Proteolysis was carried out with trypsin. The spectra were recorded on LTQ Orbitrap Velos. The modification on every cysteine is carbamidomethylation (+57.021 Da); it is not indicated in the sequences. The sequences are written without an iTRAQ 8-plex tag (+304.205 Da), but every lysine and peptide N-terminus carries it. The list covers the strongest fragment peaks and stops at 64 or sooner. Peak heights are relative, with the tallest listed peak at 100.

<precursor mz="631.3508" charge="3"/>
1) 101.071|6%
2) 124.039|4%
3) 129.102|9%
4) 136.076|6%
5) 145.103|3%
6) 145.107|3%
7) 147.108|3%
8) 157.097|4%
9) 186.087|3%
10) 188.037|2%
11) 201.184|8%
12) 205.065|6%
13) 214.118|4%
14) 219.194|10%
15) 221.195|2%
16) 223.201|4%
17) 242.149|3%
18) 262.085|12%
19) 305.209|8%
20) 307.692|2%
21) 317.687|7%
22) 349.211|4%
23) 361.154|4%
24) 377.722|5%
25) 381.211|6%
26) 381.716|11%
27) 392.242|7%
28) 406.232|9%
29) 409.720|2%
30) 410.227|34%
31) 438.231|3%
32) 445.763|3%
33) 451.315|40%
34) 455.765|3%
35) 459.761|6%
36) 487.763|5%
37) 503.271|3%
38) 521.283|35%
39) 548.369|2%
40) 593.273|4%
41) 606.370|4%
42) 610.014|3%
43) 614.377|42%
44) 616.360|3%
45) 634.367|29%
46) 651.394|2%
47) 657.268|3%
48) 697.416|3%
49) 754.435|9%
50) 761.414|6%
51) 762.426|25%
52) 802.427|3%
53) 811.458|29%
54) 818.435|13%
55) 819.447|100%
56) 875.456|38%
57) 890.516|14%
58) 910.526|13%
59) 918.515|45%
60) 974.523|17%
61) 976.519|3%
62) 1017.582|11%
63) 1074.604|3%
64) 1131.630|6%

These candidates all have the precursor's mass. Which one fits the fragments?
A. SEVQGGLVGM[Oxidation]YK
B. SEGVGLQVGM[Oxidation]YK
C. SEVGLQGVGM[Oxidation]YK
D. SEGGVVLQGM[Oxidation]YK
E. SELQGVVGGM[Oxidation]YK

Result: E, SELQGVVGGM[Oxidation]YK. b and y ions matched in the spectrum: 11 for A, 11 for B, 14 for C, 11 for D and 20 for E.

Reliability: 0.99
Assignments:
m/z 101.071: imm(Q)
m/z 129.102: int GV-CO
m/z 136.076: imm(Y)
m/z 157.097: int GV
m/z 186.087: int QG
m/z 205.065: int GM[Oxidation]
m/z 214.118: int VGG
m/z 242.149: int LQ
m/z 262.085: int GGM[Oxidation]
m/z 305.209: cleaved tag
m/z 307.692: y2++
m/z 349.211: y3-CH4SO++
m/z 361.154: int VGGM[Oxidation]
m/z 377.722: y4-CH4SO++
m/z 381.211: y3++
m/z 392.242: b1+
m/z 406.232: y5-CH4SO++
m/z 409.720: y4++
m/z 438.231: y5++
m/z 451.315: y1+
m/z 455.765: y6-CH4SO++
m/z 487.763: y6++
m/z 503.271: b2-H2O+
m/z 521.283: b2+
m/z 606.370: a3+
m/z 610.014: precursor-CH4SO+++
m/z 614.377: y2+
m/z 616.360: b3-H2O+
m/z 634.367: b3+
m/z 697.416: y3-CH4SO+
m/z 754.435: y4-CH4SO+
m/z 761.414: y3+
m/z 762.426: b4+
m/z 802.427: b5-NH3+
m/z 811.458: y5-CH4SO+
m/z 818.435: y4+
m/z 819.447: b5+
m/z 875.456: y5+
m/z 890.516: a6+
m/z 910.526: y6-CH4SO+
m/z 918.515: b6+
m/z 974.523: y6+
m/z 1017.582: b7+
m/z 1074.604: b8+
m/z 1131.630: b9+